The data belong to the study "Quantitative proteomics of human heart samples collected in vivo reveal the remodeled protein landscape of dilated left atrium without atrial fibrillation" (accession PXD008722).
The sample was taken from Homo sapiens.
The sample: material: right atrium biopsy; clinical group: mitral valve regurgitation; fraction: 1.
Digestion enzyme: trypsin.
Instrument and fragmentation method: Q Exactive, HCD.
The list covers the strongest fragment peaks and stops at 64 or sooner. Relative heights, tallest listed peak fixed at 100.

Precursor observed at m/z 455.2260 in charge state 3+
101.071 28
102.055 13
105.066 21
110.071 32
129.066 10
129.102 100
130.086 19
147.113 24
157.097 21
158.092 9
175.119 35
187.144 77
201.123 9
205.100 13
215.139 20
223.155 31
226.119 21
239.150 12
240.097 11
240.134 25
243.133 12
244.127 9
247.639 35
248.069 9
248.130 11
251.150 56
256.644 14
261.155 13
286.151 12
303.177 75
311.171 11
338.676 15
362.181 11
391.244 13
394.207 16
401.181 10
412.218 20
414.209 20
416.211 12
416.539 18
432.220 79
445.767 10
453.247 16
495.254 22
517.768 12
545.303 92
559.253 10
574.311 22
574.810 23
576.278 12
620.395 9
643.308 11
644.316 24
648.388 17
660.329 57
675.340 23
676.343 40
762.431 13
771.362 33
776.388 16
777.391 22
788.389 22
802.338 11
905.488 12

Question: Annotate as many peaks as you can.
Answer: 101.071 a1; 102.055 imm E; 158.092 y1-NH3; 175.119 y1; 239.150 b2-H2O; 240.134 b2-NH3; 286.151 y2-NH3; 303.177 y2; 311.171 b3-NH3; 401.181 b7-H2O++; 412.218 b4-NH3; 414.209 y3-H2O; 432.220 y3; 545.303 y4; 559.253 b5-NH3; 576.278 b5; 643.308 y5-NH3; 660.329 y5; 771.362 y6-NH3; 788.389 y6; 802.338 b7-NH3

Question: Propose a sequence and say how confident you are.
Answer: QKATM[Oxidation]QDLEQR
Probability correct: 0.99

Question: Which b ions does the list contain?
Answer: b5.